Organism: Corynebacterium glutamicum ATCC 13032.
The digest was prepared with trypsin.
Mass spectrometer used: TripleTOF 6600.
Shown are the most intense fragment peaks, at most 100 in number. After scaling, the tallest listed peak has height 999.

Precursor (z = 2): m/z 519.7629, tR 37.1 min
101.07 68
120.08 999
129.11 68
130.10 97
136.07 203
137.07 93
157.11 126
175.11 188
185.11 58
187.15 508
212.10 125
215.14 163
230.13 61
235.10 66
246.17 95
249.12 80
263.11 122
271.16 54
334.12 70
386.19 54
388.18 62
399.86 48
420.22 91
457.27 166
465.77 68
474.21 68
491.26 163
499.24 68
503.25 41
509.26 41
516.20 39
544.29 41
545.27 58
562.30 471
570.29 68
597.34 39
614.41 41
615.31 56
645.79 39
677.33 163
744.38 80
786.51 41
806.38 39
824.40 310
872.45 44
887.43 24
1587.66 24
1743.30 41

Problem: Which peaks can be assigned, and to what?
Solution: [(420.22, "y4"), (491.26, "y5 +A"), (562.30, "y6 +A"), (677.33, "y7 +D"), (824.40, "y8 +F"), (544.29, "y6-18"), (545.27, "y6-17"), (806.38, "y8-18"), (187.15, "a2"), (120.08, "Imm-F")]

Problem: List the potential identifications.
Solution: TLFDAASSAR (confident)